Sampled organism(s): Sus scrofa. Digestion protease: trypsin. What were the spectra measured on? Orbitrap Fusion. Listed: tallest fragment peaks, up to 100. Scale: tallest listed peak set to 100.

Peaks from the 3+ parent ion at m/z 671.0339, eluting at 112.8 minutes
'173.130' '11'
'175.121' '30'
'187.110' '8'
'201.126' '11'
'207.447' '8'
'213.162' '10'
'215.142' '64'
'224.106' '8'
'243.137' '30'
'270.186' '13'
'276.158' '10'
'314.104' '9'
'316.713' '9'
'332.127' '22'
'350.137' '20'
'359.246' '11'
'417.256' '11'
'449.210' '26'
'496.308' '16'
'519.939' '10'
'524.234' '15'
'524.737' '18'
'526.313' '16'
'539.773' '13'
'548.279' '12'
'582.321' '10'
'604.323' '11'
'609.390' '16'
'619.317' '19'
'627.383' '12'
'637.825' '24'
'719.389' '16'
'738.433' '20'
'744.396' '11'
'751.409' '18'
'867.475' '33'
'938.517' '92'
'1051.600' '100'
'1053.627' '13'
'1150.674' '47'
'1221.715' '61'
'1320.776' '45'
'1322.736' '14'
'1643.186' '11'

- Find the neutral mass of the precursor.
  It is 2010.080 Da, since (m/z − 1.00728) × 3 gives that value.

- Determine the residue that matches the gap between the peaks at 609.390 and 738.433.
  Gap 129.043: glutamate (E), residue mass 129.043.

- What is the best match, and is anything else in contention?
  IEDSFVVAVLAEEIHALR (99%)

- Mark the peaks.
  175.121 [y1], 359.246 [y3], 496.308 [y4], 609.390 [y5], 738.433 [y6], 867.475 [y7], 938.517 [y8], 1051.600 [y9], 526.313 [y9 2+], 1150.674 [y10], 1221.715 [y11], 1320.776 [y12], 243.137 [b2], 215.142 [a2], 213.162 [int VL], 270.186 [int VVA], 332.127 [int DSF-H2O], 350.137 [int DSF], 417.256 [int FVVA], 449.210 [int DSFV]

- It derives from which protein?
  Microsomal triglyceride transfer protein large subunit (MTTP, Q865F1), residues 222 to 239 (shared; other genes: 3).

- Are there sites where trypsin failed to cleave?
  No missed sites.